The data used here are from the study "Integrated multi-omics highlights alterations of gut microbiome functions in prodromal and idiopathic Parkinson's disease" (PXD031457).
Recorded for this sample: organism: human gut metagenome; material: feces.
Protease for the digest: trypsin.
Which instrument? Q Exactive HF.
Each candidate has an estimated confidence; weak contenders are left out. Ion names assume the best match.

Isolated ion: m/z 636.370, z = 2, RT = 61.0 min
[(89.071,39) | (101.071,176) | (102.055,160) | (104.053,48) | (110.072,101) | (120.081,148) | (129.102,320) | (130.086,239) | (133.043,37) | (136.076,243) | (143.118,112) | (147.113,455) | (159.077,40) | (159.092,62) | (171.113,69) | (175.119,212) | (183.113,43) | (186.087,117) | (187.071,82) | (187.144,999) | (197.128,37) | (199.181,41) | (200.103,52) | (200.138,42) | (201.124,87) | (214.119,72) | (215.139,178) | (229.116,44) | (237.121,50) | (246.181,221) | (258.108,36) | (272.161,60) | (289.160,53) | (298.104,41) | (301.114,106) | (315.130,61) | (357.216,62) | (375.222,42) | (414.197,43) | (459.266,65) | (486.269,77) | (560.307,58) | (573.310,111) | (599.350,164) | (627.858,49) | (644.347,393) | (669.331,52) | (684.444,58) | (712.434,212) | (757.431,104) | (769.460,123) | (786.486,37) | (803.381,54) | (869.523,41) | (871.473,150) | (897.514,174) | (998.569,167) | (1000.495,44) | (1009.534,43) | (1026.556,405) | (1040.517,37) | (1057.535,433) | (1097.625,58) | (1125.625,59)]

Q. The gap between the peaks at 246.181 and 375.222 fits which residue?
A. The separation is 129.041, consistent with glutamate (E) at residue mass 129.043.

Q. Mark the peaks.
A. 147.113: y1; 246.181: y2; 375.222: y3; 560.307: y5; 486.269: b4; 599.350: b5; 712.434: b6; 769.460: b7; 897.514: b8; 1026.556: b9; 1125.625: b10; 129.102: y1-18; 130.086: y1-17; 357.216: y3-18; 1097.625: y10-18; 1009.534: b9-17; 684.444: a6; 869.523: a8; 998.569: a9; 627.858: precursor-17^2+; 315.130: internal GQE; 414.197: internal GQEV; 101.071: Q immonium; 102.055: E immonium

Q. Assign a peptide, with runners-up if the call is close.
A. RLSELLGQEVK
Estimated confidence: confident, 99%